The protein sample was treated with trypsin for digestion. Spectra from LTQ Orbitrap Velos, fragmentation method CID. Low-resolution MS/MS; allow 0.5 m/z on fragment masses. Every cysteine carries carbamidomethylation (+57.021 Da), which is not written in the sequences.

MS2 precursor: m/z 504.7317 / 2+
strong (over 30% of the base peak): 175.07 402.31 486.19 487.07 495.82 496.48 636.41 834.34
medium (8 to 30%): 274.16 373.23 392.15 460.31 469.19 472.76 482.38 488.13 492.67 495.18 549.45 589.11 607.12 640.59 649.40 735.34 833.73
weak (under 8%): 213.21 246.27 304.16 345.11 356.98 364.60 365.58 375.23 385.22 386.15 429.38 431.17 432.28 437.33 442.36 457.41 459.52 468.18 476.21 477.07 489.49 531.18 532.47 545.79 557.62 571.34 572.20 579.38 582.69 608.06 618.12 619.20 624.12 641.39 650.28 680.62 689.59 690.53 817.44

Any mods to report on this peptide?
Yes, list cyclisation to pyroglutamate on the N-terminus and oxidation on M5.

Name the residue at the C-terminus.
It is arginine (R).

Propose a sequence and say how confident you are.
(pyro)-QNFSM(ox)QVR (prob. 0.99)

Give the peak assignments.
175.07 → y1
274.16 → y2
345.11 → a3
373.23 → b3
392.15 → y6^2+
402.31 → y3
442.36 → b4-18
460.31 → b4
495.82 → precursor-18^2+
549.45 → y4
607.12 → b5
608.06 → b5 isotope
636.41 → y5
735.34 → b6
817.44 → b7-17
834.34 → b7

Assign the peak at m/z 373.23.
The identity of the m/z 373.23 peak is b3: the first 3 residues (QNF), charge 1+.

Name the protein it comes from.
Uncharacterized protein (HYQ45_008786, A0A8I3ANY3), residues 296 to 303 (shared; other genes: 3).

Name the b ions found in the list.
b3, b4, b5, b6 and b7.

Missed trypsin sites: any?
None were missed.